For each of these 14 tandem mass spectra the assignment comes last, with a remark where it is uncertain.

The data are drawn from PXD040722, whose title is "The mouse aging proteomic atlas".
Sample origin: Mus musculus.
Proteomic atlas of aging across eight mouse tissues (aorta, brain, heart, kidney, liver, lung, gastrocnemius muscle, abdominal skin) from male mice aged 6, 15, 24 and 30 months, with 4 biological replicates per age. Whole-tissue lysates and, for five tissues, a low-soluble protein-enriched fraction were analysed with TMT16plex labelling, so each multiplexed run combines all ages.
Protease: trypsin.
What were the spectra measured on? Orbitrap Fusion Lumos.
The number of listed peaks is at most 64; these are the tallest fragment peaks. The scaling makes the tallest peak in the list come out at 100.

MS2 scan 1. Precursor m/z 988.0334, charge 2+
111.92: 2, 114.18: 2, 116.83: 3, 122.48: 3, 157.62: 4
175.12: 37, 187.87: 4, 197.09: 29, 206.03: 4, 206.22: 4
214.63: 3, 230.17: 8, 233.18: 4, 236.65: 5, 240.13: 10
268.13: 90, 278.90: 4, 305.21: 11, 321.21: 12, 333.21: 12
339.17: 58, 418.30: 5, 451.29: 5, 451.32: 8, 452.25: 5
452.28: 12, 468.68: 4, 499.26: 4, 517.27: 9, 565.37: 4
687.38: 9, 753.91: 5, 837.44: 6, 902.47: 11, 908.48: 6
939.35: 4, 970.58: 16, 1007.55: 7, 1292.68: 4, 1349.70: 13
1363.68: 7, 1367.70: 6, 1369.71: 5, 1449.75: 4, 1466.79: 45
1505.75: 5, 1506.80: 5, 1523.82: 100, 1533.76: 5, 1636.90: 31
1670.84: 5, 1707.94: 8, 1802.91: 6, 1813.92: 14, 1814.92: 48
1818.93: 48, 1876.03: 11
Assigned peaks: none
Candidate: unknown

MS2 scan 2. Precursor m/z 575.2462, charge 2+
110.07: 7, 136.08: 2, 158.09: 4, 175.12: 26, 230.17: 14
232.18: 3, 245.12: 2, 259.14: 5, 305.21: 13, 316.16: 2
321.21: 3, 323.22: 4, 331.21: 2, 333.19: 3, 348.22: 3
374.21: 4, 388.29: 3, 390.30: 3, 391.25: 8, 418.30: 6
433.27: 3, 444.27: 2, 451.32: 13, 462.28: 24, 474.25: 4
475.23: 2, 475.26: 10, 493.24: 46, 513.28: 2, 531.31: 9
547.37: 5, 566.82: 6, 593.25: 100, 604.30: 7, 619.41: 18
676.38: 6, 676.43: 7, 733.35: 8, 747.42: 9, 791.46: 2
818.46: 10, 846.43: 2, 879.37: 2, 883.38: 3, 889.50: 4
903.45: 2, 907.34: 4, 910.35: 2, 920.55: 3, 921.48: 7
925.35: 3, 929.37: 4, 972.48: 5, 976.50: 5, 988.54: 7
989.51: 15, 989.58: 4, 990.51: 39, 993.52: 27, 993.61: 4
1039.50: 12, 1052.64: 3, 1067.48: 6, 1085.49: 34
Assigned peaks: none
Candidate: no reliable match

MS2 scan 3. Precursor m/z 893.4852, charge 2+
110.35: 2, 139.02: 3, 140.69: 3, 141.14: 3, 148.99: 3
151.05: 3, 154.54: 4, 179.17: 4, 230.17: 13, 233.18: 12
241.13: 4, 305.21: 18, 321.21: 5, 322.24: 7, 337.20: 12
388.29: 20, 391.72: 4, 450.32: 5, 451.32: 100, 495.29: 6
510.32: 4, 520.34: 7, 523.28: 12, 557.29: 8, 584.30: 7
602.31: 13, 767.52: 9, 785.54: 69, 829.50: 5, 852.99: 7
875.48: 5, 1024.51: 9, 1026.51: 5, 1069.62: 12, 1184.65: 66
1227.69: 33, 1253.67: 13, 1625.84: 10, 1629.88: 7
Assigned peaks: none
Candidate: unknown

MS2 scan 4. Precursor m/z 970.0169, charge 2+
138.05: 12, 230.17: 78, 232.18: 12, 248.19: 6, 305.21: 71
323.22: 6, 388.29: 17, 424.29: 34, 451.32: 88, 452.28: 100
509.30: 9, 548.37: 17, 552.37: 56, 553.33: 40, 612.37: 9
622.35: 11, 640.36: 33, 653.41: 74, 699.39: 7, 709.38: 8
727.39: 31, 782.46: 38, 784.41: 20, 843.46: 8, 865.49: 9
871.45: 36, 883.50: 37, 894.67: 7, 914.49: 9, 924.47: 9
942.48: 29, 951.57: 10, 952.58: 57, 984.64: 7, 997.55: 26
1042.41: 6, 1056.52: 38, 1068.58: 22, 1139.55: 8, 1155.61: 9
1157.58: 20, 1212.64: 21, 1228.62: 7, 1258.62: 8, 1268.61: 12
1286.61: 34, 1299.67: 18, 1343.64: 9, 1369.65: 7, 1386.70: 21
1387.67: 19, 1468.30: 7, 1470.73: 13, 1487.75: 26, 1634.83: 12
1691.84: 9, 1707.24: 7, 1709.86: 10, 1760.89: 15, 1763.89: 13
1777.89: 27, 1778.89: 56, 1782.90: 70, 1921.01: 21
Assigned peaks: 451.32 [y1]; 727.39 [y3]; 883.50 [y4]; 1386.70 [y9]; 1487.75 [y10]; 452.28 [b1]; 553.33 [b2]; 1056.52 [b7]; 1212.64 [b8]; 709.38 [y3-H2O]; 865.49 [y4-H2O]; 1369.65 [y9-NH3]; 1470.73 [b10-H2O]; 424.29 [a1]; 305.21 [whole tag]
Candidate: [+304.2071]-FTGSDLMRM[+15.9949]EK[+304.2071]
How sure: 0.20
Other possibilities: [+304.2071]-FTSGDLMRM[+15.9949]EK[+304.2071] - 0.20; none of these - 0.60
The order of two neighbouring residues is in doubt.

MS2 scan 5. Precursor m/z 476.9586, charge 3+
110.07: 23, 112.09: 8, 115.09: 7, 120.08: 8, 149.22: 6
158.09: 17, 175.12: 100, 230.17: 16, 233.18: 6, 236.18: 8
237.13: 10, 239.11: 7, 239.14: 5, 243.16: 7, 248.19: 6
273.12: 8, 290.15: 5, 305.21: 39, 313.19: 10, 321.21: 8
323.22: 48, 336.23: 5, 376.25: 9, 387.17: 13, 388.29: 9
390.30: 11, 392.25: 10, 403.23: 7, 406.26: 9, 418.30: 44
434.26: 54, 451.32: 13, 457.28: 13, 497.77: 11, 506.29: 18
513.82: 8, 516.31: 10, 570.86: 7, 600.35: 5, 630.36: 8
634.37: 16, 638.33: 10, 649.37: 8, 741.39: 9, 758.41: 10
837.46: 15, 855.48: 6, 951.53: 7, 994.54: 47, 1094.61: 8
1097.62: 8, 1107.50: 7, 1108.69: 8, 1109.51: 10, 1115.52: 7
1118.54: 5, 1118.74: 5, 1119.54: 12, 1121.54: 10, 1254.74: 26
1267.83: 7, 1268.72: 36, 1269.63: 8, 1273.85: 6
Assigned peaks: 175.12 [y1]; 290.15 [y2]; 403.23 [y3]; 516.31 [y4]; 630.36 [y5]; 758.41 [y6]; 506.29 [y8^2+]; 418.30 [b1]; 336.23 [b3^2+]; 457.28 [b5^2+]; 513.82 [b6^2+]; 1254.74 [b8]; 158.09 [y1-NH3]; 273.12 [y2-NH3]; 741.39 [y6-NH3]; 994.54 [y8-NH3]; 497.77 [y8-NH3^2+]; 390.30 [a1]; 112.09 [immonium R-NH3]; 305.21 [whole tag]
Candidate: [+304.2071]-IPRQNLLDR
How sure: 0.99
Other possibilities: none in contention
Chemical formula: C56[13C]7H110N18[15N]2O17; Precursor error: +0.4 ppm; Bond coverage: 7 of 8; Stretches of unproven order: P2-R3

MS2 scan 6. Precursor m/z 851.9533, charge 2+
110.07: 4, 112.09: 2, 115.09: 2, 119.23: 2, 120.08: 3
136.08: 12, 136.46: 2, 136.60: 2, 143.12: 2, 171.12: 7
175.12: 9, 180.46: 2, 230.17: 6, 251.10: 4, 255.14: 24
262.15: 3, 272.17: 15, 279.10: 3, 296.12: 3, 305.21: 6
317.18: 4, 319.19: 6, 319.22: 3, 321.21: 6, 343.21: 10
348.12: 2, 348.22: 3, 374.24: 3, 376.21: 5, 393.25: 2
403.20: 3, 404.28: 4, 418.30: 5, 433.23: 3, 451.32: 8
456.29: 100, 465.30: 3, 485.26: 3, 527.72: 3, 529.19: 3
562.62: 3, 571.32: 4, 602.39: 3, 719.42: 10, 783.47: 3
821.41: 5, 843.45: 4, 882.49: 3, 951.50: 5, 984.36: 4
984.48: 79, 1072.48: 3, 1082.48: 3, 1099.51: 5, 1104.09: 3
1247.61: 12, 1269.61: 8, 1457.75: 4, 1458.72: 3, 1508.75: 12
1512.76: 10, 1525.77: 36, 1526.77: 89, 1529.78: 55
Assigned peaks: none
Candidate: unassigned

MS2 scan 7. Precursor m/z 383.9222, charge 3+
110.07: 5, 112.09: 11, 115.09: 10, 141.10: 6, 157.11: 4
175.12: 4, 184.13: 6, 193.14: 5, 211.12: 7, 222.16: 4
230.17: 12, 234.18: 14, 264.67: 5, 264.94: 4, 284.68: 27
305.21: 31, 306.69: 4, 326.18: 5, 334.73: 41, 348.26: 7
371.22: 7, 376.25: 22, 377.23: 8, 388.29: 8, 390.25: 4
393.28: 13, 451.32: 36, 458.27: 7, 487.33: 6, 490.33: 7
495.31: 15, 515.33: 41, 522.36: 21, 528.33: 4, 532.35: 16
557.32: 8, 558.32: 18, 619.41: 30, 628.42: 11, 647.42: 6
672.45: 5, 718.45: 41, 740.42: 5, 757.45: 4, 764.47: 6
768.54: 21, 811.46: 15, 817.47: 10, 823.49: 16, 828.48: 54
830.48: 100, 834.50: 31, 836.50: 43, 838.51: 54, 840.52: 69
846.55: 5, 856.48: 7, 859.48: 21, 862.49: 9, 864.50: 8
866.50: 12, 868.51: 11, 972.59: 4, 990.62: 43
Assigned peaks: none
Candidate: no reliable match

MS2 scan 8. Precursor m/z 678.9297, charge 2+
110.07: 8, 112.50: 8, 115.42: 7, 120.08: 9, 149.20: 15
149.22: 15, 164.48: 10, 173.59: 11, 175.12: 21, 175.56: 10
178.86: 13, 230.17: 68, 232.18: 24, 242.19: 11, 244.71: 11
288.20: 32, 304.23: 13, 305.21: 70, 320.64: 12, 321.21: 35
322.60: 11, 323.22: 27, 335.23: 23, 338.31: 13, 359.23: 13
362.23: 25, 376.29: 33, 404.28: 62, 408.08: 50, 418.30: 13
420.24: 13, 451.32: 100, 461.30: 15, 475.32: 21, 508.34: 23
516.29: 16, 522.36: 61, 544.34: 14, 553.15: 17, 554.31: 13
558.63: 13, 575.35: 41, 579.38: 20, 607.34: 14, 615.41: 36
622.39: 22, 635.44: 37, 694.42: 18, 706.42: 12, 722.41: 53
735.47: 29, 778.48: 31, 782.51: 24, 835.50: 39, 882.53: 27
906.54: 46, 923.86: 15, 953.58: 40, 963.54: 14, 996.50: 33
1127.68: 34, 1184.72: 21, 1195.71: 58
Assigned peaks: 451.32 [y1]; 522.36 [y2]; 635.44 [y3]; 782.51 [y4]; 953.58 [y6]; 404.28 [b1]; 461.30 [b2]; 575.35 [b3]; 722.41 [b4]; 835.50 [b5]; 906.54 [b6]; 376.29 [a1]; 694.42 [a4]; 120.08 [immonium F]; 305.21 [whole tag]
Candidate: [+304.2071]-VGNFLAK[+304.2071]
How sure: 0.85
Other possibilities: none of these - 0.15
Chemical formula: C51[13C]14H107N11[15N]4O15; Precursor error: +1.9 ppm; Bond coverage: 6 of 6; Stretches of unproven order: none

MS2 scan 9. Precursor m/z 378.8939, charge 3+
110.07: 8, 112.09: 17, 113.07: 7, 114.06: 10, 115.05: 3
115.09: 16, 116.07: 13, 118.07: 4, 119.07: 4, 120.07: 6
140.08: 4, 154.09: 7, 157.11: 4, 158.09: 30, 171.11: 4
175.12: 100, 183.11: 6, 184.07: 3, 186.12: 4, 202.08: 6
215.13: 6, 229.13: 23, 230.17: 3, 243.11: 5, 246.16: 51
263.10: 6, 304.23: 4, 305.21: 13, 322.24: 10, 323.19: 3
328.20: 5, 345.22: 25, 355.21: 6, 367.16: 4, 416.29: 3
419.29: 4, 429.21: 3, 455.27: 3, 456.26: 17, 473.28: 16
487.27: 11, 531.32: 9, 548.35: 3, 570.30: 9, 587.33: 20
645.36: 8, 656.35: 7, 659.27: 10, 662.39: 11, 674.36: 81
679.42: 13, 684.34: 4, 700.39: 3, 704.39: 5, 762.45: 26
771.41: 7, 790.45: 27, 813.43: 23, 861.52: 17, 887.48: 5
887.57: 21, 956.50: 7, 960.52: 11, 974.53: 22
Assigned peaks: 175.12 [y1]; 246.16 [y2]; 345.22 [y3]; 473.28 [y4]; 587.33 [y5]; 674.36 [y6]; 548.35 [b2]; 662.39 [b3]; 790.45 [b4]; 157.11 [y1-H2O]; 158.09 [y1-NH3]; 229.13 [y2-NH3]; 328.20 [y3-NH3]; 455.27 [y4-H2O]; 456.26 [y4-NH3]; 570.30 [y5-NH3]; 656.35 [y6-H2O]; 531.32 [b2-NH3]; 645.36 [b3-NH3]; 323.19 [b3-NH3^2+]; 762.45 [a4]; 171.11 [int(VA)]; 184.07 [int(SN-H2O)]; 202.08 [int(SN)]; 243.11 [int(NQ)]; 429.21 [int(SNQV)]; 112.09 [immonium R-NH3]; 305.21 [whole tag]
Candidate: [+304.2071]-RSNQVAR
How sure: 0.98
Other possibilities: none in contention
Chemical formula: C40[13C]7H84N16[15N]2O14; Precursor error: +0.8 ppm; Bond coverage: 6 of 6; Stretches of unproven order: none

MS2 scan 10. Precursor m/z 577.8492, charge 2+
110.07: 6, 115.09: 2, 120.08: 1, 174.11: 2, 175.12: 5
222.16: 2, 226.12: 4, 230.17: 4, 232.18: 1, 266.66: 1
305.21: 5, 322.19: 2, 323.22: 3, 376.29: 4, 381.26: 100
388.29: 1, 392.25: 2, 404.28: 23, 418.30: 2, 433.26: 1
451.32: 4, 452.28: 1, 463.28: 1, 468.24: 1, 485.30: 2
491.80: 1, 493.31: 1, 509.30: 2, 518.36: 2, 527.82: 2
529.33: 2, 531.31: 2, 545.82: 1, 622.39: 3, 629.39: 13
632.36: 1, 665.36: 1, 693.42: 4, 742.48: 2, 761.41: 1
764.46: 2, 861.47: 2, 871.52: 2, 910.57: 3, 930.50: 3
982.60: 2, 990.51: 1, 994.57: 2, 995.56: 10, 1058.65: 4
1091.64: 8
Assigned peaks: none
Candidate: unassigned

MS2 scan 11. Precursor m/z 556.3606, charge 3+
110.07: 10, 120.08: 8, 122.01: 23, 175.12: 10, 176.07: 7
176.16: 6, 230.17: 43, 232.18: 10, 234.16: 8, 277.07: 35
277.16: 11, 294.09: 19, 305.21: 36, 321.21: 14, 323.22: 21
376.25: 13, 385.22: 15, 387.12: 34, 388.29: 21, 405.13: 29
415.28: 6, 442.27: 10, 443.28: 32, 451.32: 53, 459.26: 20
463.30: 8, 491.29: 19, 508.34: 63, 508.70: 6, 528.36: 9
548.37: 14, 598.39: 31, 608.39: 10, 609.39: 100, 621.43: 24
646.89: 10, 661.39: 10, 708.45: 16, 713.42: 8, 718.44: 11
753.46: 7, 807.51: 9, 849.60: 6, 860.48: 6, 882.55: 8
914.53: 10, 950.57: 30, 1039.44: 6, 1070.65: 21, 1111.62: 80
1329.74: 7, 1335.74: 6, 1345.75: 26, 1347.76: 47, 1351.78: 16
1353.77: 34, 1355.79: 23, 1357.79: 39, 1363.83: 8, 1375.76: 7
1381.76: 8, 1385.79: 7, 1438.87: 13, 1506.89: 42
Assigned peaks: none
Candidate: unidentified

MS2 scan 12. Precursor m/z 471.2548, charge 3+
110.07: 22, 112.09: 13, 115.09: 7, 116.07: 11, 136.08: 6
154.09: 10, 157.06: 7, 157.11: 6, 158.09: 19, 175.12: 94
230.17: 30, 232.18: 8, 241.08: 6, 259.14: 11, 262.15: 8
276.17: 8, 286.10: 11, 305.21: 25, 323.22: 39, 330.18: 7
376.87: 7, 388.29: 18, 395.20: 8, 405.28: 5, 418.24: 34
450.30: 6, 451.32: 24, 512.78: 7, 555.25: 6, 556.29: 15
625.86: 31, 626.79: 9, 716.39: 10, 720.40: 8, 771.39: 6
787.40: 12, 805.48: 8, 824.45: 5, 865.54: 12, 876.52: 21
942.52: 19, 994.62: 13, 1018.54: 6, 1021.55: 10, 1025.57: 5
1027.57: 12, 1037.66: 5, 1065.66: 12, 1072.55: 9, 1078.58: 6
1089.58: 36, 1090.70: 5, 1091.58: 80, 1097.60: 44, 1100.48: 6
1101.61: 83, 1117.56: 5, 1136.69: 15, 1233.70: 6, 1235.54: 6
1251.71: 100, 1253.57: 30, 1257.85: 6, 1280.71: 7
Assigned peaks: none
Candidate: not identified

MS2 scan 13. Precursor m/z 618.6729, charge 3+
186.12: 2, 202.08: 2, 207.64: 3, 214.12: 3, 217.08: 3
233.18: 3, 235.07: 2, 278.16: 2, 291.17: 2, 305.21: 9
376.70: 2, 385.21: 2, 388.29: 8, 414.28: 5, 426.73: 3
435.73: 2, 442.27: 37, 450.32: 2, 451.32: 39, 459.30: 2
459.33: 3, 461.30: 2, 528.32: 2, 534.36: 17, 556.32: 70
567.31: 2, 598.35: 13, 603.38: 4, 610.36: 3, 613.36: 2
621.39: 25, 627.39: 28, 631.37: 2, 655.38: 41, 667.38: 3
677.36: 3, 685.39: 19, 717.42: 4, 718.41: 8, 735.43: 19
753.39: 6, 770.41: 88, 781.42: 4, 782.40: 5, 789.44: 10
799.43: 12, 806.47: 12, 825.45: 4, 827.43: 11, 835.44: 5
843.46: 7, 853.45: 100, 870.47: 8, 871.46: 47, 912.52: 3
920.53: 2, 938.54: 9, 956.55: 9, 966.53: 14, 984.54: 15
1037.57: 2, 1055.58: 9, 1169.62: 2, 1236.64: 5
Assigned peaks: none
Candidate: no peptide assigned

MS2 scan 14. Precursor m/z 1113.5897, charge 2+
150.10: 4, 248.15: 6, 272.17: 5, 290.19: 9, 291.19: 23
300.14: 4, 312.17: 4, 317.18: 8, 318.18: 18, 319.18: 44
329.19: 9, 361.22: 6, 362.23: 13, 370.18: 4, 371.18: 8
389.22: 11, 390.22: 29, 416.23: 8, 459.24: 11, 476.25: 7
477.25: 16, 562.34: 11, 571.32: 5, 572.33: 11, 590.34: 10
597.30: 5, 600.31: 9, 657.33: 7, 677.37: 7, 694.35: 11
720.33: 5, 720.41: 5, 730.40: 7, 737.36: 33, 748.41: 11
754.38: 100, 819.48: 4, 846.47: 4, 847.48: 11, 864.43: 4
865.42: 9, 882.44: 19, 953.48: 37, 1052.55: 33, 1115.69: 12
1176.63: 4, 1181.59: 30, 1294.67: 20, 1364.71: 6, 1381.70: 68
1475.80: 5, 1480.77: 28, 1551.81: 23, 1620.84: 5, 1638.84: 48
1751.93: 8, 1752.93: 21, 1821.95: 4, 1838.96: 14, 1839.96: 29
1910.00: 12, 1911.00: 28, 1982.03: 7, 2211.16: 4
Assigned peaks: none
Candidate: unidentified